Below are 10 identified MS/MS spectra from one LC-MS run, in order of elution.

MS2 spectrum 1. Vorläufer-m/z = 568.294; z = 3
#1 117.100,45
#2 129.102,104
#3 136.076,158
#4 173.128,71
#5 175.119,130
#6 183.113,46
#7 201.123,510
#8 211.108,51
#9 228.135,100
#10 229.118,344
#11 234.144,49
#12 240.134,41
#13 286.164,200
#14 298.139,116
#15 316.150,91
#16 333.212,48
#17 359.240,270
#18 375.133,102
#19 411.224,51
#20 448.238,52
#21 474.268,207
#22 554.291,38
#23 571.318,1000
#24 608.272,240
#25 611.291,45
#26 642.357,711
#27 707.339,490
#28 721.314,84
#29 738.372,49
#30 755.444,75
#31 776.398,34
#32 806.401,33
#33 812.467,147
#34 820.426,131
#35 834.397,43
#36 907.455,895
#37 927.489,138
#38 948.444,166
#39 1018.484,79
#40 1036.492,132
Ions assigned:
175.119: y1 +R
359.240: y3 +AI
474.268: y4 +D
571.318: y5 +P
286.164: y5(2+)
642.357: y6 +A
755.444: y7 +I
812.467: y8 +G
927.489: y9 +D
738.372: y13(2+)
228.135: b2 +VQ
776.398: b6
948.444: b8 +DG
554.291: y5-NH3
211.108: b2-NH3
136.076: immonium Y
Best hit: VQKEYQDGIAPDAIR (very likely)
Mods: none; Species: Sordaria macrospora; Observed mass: 1701.860 Da
Likely co-fragmented peptide: VESIVC(cam)DVSK (2+), giving b2 229.118, y2 234.144, b3 316.150, y3 333.212, y4 448.238, y5 608.272, y6 707.339, y7 820.426, y8 907.455

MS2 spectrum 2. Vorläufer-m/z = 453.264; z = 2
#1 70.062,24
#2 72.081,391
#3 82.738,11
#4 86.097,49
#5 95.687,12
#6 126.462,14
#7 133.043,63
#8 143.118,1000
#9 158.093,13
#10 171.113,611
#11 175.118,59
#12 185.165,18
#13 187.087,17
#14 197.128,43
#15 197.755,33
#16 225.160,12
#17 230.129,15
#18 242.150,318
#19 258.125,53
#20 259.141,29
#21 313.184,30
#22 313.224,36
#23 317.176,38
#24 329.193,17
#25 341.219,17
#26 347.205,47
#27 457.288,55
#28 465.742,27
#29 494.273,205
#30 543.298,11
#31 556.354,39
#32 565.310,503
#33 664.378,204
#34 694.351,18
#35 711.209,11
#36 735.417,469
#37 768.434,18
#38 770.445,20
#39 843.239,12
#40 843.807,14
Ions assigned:
175.118: y1 +R
347.205: y3 +AT
494.273: y4 +F
565.310: y5 +A
664.378: y6 +V
735.417: y7 +A
171.113: b2 +AV
242.150: b3 +A
341.219: b4 +V
158.093: y1-NH3
259.141: y2-NH3
329.193: y3-H2O
143.118: a2
313.224: a4
72.081: immonium V
Best hit: AVAVAFATR (near certain)
Mods: none; Species: Sordaria macrospora; Observed mass: 904.513 Da

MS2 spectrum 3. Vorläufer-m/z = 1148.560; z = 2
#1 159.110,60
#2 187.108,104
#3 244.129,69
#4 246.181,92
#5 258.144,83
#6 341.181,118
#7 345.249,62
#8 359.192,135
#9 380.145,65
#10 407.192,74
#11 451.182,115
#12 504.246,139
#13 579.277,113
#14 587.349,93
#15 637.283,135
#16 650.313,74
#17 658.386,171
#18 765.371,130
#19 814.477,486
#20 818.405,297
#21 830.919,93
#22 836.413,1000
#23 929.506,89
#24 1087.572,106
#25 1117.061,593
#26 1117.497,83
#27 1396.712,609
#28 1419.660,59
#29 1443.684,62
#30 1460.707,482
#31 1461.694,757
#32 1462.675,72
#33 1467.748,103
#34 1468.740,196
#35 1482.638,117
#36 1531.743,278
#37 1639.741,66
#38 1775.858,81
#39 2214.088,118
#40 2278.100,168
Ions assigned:
246.181: y2 +VK
345.249: y3 +V
587.349: y5 +NQ
658.386: y6 +A
814.477: y8 +GV
929.506: y9 +D
1087.572: y11 +SA
1460.707: y14 +PEM(ox)
1531.743: y15 +A
187.108: b2 +SV
258.144: b3 +A
359.192: b4 +T
637.283: b6 +YD
765.371: b7 +K
836.413: b8 +A
1482.638: b14
1396.712: y14-CH4SO
1443.684: y14-NH3
1467.748: y15-CH4SO
341.181: b4-H2O
504.246: b5-H2O
818.405: b8-H2O
159.110: a2
244.129: int(DK)
380.145: int(TYD)
407.192: int(YDK)
451.182: int(ATYD)
Best hit: SVATYDKAPEM(ox)SADGVANQVVK (near certain)
Mods: oxidation on M11; Species: Sordaria macrospora; Observed mass: 2295.105 Da

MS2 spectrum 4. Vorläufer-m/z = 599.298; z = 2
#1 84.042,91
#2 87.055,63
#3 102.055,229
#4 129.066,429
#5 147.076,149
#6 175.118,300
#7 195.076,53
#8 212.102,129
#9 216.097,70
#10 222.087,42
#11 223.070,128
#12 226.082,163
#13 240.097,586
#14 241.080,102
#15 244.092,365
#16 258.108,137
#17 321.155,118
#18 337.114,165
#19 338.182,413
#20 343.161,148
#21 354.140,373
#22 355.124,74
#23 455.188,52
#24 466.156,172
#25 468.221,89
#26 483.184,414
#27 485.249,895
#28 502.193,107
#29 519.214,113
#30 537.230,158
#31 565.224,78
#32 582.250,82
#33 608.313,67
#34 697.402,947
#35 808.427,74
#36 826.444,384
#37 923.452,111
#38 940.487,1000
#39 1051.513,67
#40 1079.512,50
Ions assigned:
175.118: y1 +R
338.182: y2 +Y
485.249: y3 +F
697.402: y5 +VL
826.444: y6 +E
940.487: y7 +N
258.108: b2 +EQ
321.155: y2-NH3
468.221: y3-NH3
808.427: y6-H2O
923.452: y7-NH3
1051.513: y8-NH3
240.097: b2-H2O
241.080: b2-NH3
354.140: b3-H2O
355.124: b3-NH3
483.184: b4-H2O
582.250: b5-H2O
102.055: a1
216.097: int(NE-CO)
226.082: int(NE-H2O)
244.092: int(NE)
343.161: int(NEV)
87.055: immonium N
Best hit: EQNEVLFYR (near certain)
Mods: none; Species: Sordaria macrospora; Observed mass: 1196.581 Da

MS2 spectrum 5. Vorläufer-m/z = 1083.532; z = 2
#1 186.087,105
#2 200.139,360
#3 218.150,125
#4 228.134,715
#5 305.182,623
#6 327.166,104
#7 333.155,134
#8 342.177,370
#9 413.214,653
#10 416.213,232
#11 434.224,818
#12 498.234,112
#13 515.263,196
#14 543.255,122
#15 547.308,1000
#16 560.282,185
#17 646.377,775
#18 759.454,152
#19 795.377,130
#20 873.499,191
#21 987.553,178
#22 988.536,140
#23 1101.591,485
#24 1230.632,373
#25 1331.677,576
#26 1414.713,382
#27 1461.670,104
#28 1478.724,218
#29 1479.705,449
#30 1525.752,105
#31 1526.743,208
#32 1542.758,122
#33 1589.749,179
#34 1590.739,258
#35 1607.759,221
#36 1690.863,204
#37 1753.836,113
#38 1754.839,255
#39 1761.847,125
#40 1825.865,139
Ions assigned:
218.150: y2 +AK
305.182: y3 +S
434.224: y4 +E
547.308: y5 +I
646.377: y6 +V
759.454: y7 +I
873.499: y8 +N
987.553: y9 +N
1101.591: y10 +N
1230.632: y11 +E
1331.677: y12 +T
1478.724: y13 +M(ox)
1753.836: y15 +FQ
228.134: b2 +NL
342.177: b3 +N
413.214: b4 +A
560.282: b5 +F
416.213: y4-H2O
1414.713: y13-CH4SO
1589.749: y14-NH3
795.377: y14-NH3(2+)
543.255: b5-NH3
200.139: a2
186.087: int(NA)
333.155: int(NAF)
Best hit: NLNAFQM(ox)TENNNIVIESAK (near certain)
Mods: oxidation on M7; Species: Sordaria macrospora; Observed mass: 2165.049 Da

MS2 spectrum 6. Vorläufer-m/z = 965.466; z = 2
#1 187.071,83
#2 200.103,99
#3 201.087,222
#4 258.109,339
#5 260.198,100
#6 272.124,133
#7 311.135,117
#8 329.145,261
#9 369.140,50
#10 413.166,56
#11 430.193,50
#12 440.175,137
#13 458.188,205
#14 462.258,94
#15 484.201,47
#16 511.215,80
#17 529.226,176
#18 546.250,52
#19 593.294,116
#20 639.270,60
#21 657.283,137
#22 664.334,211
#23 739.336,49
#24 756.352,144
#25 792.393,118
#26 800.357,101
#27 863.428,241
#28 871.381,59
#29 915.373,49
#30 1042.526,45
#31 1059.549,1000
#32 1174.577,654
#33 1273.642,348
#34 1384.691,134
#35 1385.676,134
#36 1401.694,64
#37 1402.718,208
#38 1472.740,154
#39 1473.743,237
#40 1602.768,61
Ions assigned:
260.198: y2 +IK
462.258: y4 +SD
593.294: y5 +M
664.334: y6 +A
792.393: y7 +Q
863.428: y8 +A
1059.549: y10 +PV
1174.577: y11 +D
1273.642: y12 +V
1401.694: y13 +Q
1472.740: y14 +A
258.109: b3 +AGE
329.145: b4 +A
458.188: b5 +E
529.226: b6 +A
657.283: b7 +Q
756.352: b8 +V
871.381: b9 +D
1042.526: y10-NH3
311.135: b4-H2O
440.175: b5-H2O
511.215: b6-H2O
639.270: b7-H2O
430.193: a5
187.071: int(GE)
200.103: int(AQ)
201.087: int(EA)
272.124: int(AEA)
1473.743: y14 isotope
Best hit: AGEAEAQVDPVAQAMSDIK (near certain)
Mods: none; Species: Sordaria macrospora; Observed mass: 1928.917 Da

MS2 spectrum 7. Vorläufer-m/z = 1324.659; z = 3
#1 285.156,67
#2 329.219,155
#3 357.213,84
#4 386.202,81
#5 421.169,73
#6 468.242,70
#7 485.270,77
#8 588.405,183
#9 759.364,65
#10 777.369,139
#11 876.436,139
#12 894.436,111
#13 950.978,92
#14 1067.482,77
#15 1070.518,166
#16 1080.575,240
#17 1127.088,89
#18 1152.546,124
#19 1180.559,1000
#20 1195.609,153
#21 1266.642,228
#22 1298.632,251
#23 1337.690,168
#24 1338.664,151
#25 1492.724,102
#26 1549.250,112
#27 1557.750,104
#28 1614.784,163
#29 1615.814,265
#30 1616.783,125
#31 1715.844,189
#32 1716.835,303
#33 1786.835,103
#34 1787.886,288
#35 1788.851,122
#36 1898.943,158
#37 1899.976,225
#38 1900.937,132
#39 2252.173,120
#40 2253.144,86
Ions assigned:
588.405: y5
1080.575: y9
1195.609: y10 +D
1266.642: y11 +A
1337.690: y12 +A
1557.750: y14 +GY
1614.784: y15 +G
1715.844: y16 +T
1899.976: y18 +LA
2252.173: y22
357.213: b4
485.270: b5 +Q
777.369: b7 +YE
876.436: b8 +V
468.242: b5-NH3
759.364: b7-H2O
329.219: a4
285.156: int(GVQ)
386.202: int(TGVQ)
421.169: int(QYE)
1716.835: y16 isotope
Best hit: VTGVQYEVNGESQTLDGPVVLATGGYAADFTEDSLLKK (very likely)
Mods: none; Species: Sordaria macrospora; Observed mass: 3970.955 Da

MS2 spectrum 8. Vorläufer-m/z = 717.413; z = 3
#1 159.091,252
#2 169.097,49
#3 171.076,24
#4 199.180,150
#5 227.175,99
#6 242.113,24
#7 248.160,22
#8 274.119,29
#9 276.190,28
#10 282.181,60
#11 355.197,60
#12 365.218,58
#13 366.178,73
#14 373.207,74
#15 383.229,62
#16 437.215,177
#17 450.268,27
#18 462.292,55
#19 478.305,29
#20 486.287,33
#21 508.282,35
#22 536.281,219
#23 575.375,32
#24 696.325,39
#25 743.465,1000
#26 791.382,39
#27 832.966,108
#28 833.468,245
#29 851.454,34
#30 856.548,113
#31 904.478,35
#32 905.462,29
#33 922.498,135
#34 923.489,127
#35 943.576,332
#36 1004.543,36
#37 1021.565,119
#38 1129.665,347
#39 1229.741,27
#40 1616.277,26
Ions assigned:
248.160: y2 +TK
462.292: y4 +TL
575.375: y5 +L
743.465: y7 +PA
856.548: y8 +L
943.576: y9 +S
1129.665: y10 +W
832.966: y16(2+)
227.175: b2 +IL
486.287: b5 +STA
851.454: b9
922.498: b10 +A
1021.565: b11 +V
904.478: b10-H2O
905.462: b10-NH3
1004.543: b11-NH3
199.180: a2
169.097: int(AP)
274.119: int(WS)
282.181: int(LPA)
366.178: int(PPGN)
373.207: int(LSTA)
383.229: int(PALT)
437.215: int(PPGNA)
536.281: int(PPGNAV)
159.091: immonium W
Best hit: ILSTAPPGNAVWSLPALTLTK (near certain)
Mods: none; Species: Sordaria macrospora; Observed mass: 2149.217 Da

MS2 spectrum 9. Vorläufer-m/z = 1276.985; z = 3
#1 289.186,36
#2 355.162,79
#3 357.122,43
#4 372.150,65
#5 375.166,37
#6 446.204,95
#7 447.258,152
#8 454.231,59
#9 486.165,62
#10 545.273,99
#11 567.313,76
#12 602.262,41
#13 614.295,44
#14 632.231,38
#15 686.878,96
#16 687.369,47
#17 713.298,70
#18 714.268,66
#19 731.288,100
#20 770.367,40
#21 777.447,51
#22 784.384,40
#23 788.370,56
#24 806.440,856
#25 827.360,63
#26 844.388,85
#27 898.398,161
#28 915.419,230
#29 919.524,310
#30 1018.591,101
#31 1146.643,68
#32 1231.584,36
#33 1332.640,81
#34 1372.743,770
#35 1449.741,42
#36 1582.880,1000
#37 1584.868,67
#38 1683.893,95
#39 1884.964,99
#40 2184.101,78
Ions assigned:
289.186: y3 +AAK
447.258: y5 +SA
806.440: y8 +PYV
919.524: y9 +L
1018.591: y10 +V
1146.643: y11 +Q
1372.743: y13 +PE
686.878: y13(2+)
1582.880: y15 +PL
632.231: b5
731.288: b6 +V
844.388: b7 +L
915.419: b8 +A
357.122: b3-H2O
486.165: b4-H2O
713.298: b6-H2O
714.268: b6-NH3
827.360: b7-NH3
898.398: b8-NH3
355.162: int(PEQ)
372.150: int(NEQ)
375.166: int(PYN)
446.204: int(APYN)
454.231: int(PEQV)
545.273: int(PYNAV)
567.313: int(PEQVL)
Best hit: EMNEQVLAPYNAVSVGELSNTPLPEQVLPYVSAAAK (very likely)
Mods: none; Species: Sordaria macrospora; Observed mass: 3827.933 Da

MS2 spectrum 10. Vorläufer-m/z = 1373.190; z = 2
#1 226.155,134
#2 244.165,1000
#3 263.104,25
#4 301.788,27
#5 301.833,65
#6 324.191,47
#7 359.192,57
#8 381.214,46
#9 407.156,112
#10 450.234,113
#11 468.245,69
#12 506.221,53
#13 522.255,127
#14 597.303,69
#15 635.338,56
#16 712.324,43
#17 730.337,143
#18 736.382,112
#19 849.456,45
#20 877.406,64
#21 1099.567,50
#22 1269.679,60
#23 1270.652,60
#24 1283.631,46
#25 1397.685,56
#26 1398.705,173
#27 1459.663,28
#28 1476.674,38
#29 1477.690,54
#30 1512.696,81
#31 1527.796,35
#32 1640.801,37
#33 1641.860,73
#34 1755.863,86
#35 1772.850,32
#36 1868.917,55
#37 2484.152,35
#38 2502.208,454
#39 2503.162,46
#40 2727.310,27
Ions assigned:
244.165: y2 +PK
359.192: y3 +D
522.255: y4 +Y
635.338: y5 +I
736.382: y6 +T
1099.567: y9 +SYI
1269.679: y11 +GL
1398.705: y12 +E
1755.863: y15 +DNK
324.191: b3 +(pyro)-QLV
381.214: b4 +G
468.245: b5 +S
730.337: b7 +FD
877.406: b8 +F
2502.208: b22
226.155: y2-H2O
450.234: b5-H2O
597.303: b6-H2O
712.324: b7-H2O
1459.663: b13-NH3
263.104: int(FD)
407.156: int(GSFD)
Best hit: (pyro)-QLVGSFDFIDNKEGLSYITIYDPK (near certain)
Mods: cyclisation to pyroglutamate on the N-terminus; Species: Sordaria macrospora; Observed mass: 2744.365 Da

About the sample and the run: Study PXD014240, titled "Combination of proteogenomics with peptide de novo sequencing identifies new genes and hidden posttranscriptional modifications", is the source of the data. Species: Sordaria macrospora. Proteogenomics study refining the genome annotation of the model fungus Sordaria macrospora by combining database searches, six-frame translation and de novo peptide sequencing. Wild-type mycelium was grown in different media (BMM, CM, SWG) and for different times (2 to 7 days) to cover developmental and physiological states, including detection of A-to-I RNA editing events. Sample conditions: strain: R19027 (wild type); genotype: wild type; genome: PRJNA391581; material: mycelium; time: 7 days; medium: BMM liquid medium; method: trypsin digestion, pH 8. The digest was prepared with trypsin.